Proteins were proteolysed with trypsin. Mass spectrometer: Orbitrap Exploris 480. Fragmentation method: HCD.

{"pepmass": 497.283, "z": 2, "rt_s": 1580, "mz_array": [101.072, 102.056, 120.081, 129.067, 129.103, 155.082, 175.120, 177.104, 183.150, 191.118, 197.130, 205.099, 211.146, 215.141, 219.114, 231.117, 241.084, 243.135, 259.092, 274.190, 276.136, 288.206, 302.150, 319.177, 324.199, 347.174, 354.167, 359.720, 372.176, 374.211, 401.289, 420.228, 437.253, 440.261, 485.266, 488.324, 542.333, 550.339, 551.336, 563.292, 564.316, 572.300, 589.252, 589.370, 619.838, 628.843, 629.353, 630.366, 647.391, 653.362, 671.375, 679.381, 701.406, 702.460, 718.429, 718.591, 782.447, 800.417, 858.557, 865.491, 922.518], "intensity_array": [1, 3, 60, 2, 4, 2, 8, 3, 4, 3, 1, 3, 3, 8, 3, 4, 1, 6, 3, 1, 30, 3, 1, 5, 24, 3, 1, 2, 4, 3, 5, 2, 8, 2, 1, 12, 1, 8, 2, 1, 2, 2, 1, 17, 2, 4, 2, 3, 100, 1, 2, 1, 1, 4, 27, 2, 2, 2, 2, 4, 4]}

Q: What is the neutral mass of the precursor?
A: 992.551 Da, where the mass equals 2 times (m/z − 1.00728).

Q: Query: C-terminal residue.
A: Arginine, symbol R.

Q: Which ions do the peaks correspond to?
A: {"101.072": "a2", "120.081": "immonium F", "129.067": "b2", "175.120": "y1", "177.104": "GF-CO internal", "183.150": "PL-CO internal", "191.118": "FA-CO internal", "205.099": "GF internal", "211.146": "PL internal", "219.114": "FA internal", "274.190": "y2", "276.136": "b3", "319.177": "a4", "324.199": "y5++", "347.174": "b4", "359.720": "y6++", "374.211": "PLY internal", "420.228": "y3-NH3", "437.253": "y3", "550.339": "y4", "630.366": "y5-NH3", "647.391": "y5", "701.406": "y6-NH3", "718.429": "y6", "865.491": "y7", "922.518": "y8"}

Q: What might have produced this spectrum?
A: AGFAPLYVR
How sure: confident, 99%